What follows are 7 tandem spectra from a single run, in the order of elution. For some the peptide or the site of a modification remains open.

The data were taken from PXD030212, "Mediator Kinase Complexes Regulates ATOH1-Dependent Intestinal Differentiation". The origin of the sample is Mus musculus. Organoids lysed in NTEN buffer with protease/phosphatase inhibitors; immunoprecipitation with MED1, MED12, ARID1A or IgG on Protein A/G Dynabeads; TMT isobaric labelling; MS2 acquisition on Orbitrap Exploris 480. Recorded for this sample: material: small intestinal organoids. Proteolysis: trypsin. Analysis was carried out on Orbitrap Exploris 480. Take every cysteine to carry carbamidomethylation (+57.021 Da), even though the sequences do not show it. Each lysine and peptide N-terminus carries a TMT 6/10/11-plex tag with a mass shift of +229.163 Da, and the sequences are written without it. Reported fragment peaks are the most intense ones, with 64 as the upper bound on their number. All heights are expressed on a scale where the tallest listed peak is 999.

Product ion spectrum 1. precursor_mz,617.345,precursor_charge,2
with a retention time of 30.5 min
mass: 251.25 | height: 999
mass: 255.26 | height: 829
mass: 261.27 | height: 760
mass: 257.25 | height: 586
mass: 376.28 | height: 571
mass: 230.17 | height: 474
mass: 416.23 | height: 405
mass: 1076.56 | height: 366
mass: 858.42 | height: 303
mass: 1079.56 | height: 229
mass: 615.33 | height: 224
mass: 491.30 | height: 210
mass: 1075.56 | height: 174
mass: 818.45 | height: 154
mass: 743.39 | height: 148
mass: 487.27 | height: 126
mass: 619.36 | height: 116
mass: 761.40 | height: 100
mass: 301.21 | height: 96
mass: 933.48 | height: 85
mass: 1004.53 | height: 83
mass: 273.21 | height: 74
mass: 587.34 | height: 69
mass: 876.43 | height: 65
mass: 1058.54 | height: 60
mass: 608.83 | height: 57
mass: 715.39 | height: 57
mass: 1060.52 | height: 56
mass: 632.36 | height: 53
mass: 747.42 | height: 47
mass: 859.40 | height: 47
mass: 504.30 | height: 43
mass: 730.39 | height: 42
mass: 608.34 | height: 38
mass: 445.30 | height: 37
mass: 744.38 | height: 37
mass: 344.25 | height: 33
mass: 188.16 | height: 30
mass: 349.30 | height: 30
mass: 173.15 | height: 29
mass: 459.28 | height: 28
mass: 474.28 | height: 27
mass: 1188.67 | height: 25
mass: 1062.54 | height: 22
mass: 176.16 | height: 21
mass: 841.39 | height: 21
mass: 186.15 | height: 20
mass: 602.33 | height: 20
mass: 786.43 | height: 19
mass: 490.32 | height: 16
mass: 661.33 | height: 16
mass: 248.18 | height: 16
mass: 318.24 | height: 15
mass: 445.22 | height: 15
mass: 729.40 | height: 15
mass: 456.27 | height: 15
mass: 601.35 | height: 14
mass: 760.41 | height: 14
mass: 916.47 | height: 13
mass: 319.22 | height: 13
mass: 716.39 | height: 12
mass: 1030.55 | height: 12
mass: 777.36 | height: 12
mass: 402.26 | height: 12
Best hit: ADAQQN(deam)K [very strong, 99%]
Assigned peaks:
- 230.17: whole tag
- 273.21: a1+
- 301.21: b1+
- 376.28: y1+
- 416.23: b2+
- 459.28: a3+
- 474.28: y2-NH3+
- 487.27: b3+
- 491.30: y2+
- 587.34: a4+
- 601.35: y3-H2O+
- 602.33: y3-NH3+
- 608.34: p-H2O++
- 608.83: p-NH3++
- 615.33: b4+
- 619.36: y3+
- 715.39: a5+
- 730.39: y4-NH3+
- 743.39: b5+
- 747.42: y4+
- 818.45: y5+
- 841.39: b6-NH3+
- 858.42: b6+
- 916.47: y6-NH3+
- 933.48: y6+

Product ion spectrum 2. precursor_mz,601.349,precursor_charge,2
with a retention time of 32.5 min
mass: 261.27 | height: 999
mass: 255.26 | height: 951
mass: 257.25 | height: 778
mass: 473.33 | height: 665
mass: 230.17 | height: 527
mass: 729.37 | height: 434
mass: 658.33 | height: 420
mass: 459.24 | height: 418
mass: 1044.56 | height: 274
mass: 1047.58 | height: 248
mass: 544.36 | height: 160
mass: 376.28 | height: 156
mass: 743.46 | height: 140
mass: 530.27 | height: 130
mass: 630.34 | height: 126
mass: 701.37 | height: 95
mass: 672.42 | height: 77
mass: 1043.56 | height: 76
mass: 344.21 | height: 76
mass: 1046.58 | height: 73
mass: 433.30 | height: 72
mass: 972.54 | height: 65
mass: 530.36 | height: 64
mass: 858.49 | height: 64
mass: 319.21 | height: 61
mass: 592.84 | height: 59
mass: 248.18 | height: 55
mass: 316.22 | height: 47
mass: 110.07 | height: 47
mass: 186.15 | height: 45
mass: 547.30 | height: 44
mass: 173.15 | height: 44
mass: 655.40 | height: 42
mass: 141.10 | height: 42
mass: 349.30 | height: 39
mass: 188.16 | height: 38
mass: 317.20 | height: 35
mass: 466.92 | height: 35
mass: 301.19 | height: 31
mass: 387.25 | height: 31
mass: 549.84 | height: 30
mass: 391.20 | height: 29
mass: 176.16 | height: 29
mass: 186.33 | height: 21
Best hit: NDAQAPK [very strong, 99%]
Assigned peaks:
- 230.17: whole tag
- 316.22: a1+
- 344.21: b1+
- 376.28: y1+
- 459.24: b2+
- 473.33: y2+
- 530.27: b3+
- 544.36: y3+
- 592.84: p-NH3++
- 630.34: a4+
- 655.40: y4-NH3+
- 658.33: b4+
- 672.42: y4+
- 701.37: a5+
- 729.37: b5+
- 743.46: y5+
- 858.49: y6+

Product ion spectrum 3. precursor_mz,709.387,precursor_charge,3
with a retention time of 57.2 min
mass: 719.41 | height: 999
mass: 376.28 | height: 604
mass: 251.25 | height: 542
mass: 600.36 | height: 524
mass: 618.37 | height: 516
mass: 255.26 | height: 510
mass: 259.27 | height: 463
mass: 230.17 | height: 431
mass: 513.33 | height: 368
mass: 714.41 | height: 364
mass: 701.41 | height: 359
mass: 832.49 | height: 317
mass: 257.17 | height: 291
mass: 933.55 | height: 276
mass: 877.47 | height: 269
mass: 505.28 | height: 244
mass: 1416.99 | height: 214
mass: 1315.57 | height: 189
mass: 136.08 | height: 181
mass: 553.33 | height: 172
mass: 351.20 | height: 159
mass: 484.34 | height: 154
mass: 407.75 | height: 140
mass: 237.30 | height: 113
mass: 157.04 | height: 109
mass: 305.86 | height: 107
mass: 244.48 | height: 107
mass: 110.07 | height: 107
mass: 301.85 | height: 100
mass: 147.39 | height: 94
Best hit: SSTLTLTSTQYNSHK [very strong, 99%]
Assigned peaks:
- 110.07: imm. H
- 136.08: imm. Y
- 230.17: whole tag
- 257.17: y2++
- 376.28: y1+
- 505.28: b3+
- 513.33: y2+
- 600.36: y3+
- 618.37: b4+
- 701.41: b5-H2O+
- 714.41: y4+
- 719.41: b5+
- 832.49: b6+
- 877.47: y5+
- 933.55: b7+

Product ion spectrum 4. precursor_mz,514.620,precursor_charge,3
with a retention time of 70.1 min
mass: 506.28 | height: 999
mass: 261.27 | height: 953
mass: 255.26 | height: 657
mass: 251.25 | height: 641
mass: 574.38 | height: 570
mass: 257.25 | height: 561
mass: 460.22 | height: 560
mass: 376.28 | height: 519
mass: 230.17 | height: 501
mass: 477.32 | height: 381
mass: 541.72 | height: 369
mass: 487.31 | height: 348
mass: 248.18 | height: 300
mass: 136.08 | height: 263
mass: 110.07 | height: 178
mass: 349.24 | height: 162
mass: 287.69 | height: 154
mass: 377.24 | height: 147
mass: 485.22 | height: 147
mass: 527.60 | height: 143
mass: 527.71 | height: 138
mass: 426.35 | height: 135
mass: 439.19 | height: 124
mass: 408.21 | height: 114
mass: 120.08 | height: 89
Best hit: FEPYSNPTK at M+1 [very strong, 99%]
Assigned peaks:
- 120.08: imm. F
- 136.08: imm. Y
- 230.17: whole tag
- 287.69: y3++
- 349.24: a1+
- 376.28: y1+
- 377.24: b1+
- 477.32: y2+
- 506.28: b2+
- 574.38: y3+

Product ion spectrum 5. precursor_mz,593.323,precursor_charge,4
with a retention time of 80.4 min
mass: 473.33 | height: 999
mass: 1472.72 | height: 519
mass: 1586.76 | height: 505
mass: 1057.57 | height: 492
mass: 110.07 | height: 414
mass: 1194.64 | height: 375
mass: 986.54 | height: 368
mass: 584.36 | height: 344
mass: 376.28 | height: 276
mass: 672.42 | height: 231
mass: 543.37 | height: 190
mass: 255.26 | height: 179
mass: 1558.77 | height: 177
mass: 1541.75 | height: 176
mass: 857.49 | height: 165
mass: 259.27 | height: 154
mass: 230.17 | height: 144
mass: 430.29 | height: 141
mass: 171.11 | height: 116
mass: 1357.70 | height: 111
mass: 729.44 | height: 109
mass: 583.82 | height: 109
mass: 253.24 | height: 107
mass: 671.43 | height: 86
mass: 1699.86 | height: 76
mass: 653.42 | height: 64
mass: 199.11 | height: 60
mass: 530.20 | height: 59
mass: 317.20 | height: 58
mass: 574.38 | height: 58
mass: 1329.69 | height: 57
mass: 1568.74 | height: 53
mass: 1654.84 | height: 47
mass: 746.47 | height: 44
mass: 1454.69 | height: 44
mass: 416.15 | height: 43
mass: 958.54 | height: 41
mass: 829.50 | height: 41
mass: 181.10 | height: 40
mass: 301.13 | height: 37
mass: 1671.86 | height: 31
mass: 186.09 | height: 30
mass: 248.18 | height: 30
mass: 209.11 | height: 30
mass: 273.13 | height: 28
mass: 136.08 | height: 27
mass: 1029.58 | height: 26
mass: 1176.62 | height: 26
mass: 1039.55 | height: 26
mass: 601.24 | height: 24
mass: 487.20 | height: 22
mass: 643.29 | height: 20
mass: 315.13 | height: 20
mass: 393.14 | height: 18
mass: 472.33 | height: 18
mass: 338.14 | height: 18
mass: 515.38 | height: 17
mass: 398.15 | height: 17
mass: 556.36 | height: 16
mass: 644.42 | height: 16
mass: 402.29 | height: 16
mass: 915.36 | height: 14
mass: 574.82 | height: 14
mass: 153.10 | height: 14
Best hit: SLLEGQEAHYN(deam)NLPTPK [moderate, 70%]; alternatively SLLEGQEAHYNN(deam)LPTPK [very weak, 30%]
These differ only in where the modification sits.
Assigned peaks (top candidate):
- 110.07: imm. H
- 136.08: imm. Y
- 171.11: int. PT-CO
- 181.10: int. PT-H2O
- 186.09: int. GQ
- 199.11: int. PT
- 230.17: whole tag
- 273.13: int. HY-CO
- 301.13: int. HY
- 315.13: int. EGQ
- 317.20: b1+
- 338.14: int. EAH
- 376.28: y1+
- 393.14: int. YN(deam)N
- 402.29: a2+
- 416.15: int. HYN(deam)
- 430.29: b2+
- 473.33: y2+
- 487.20: int. AHYN(deam)
- 515.38: a3+
- 530.20: int. HYN(deam)N
- 543.37: b3+
- 556.36: y3-H2O+
- 574.38: y3+
- 644.42: a4+
- 653.42: y4-H2O+
- 671.43: y4+
- 672.42: b4+
- 729.44: b5+
- 829.50: a6+
- 857.49: b6+
- 958.54: a7+
- 986.54: b7+
- 1029.58: a8+
- 1057.57: b8+
- 1329.69: a10+
- 1357.70: b10+
- 1472.72: b11+
- 1558.77: a12+
- 1568.74: b12-H2O+
- 1586.76: b12+
- 1671.86: a13+
- 1699.86: b13+

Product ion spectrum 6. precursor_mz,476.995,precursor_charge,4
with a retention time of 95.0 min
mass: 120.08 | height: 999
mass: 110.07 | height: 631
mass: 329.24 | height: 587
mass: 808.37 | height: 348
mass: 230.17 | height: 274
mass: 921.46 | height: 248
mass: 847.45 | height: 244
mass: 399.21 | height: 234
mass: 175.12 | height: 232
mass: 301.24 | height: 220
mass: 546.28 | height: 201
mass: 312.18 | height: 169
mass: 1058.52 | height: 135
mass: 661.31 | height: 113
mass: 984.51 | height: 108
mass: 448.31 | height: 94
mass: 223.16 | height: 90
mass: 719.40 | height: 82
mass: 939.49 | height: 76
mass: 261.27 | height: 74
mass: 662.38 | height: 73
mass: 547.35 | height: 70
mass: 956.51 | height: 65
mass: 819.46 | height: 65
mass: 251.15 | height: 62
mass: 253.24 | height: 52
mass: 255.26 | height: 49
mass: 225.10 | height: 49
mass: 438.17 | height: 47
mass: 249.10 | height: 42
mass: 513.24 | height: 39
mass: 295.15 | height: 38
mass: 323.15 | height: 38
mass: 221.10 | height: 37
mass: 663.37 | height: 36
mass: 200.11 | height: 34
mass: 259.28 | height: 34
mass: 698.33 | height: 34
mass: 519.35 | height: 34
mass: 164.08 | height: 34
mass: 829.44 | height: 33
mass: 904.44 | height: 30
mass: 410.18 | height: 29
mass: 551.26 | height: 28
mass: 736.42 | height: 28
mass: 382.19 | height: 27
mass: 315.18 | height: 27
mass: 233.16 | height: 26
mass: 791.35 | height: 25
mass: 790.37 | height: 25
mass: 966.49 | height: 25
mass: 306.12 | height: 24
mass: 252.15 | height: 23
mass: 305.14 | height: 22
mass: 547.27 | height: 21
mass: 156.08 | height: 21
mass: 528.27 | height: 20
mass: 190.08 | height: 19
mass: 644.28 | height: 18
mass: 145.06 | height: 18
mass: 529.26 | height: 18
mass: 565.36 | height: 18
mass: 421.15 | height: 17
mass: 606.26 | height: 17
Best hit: VFAN(deam)GQHLFDFSHR [very strong, 98%]
Assigned peaks:
- 110.07: imm. H
- 120.08: imm. F
- 175.12: y1+
- 200.11: y3++
- 223.16: int. HL-CO
- 225.10: int. SH
- 230.17: whole tag
- 251.15: int. HL
- 295.15: y2-NH3+
- 301.24: a1+
- 312.18: y2+
- 323.15: int. GQH
- 329.24: b1+
- 382.19: y3-NH3+
- 399.21: y3+
- 438.17: int. N(deam)GQH
- 448.31: a2+
- 513.24: int. HLFD
- 519.35: a3+
- 528.27: y4-H2O+
- 529.26: y4-NH3+
- 546.28: y4+
- 547.35: b3+
- 644.28: y5-NH3+
- 661.31: y5+
- 719.40: b5+
- 790.37: y6-H2O+
- 791.35: y6-NH3+
- 808.37: y6+
- 819.46: a6+
- 829.44: b6-H2O+
- 847.45: b6+
- 904.44: y7-NH3+
- 921.46: y7+
- 956.51: a7+
- 984.51: b7+
- 1058.52: y8+

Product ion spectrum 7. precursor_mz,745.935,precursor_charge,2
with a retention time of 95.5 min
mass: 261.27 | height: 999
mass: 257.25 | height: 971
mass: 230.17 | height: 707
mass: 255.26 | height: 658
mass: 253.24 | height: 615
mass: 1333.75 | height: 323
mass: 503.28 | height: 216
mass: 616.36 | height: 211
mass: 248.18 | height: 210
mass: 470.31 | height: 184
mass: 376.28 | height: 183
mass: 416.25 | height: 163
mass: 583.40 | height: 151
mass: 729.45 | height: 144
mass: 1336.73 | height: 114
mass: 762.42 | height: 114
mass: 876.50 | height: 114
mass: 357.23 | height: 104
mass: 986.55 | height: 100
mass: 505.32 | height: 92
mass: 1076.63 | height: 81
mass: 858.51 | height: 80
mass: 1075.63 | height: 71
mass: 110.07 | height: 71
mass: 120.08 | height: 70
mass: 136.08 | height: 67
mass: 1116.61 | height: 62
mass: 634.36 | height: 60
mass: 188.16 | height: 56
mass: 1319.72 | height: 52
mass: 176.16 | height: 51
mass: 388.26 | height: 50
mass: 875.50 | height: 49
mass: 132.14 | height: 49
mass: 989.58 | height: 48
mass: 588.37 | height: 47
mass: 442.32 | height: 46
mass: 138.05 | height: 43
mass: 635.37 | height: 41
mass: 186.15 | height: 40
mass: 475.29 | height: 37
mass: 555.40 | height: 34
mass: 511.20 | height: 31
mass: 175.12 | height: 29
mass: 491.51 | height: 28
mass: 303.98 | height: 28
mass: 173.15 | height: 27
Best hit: WSLLQQ(deam)Q(deam)K [very strong, 98%]
Assigned peaks:
- 230.17: whole tag
- 376.28: y1+
- 388.26: a1+
- 416.25: b1+
- 475.29: a2+
- 503.28: b2+
- 505.32: y2+
- 588.37: a3+
- 616.36: b3+
- 634.36: y3+
- 729.45: b4+
- 762.42: y4+
- 875.50: y5+
- 986.55: b6+
- 1075.63: y7+
- 1076.63: y7+ iso1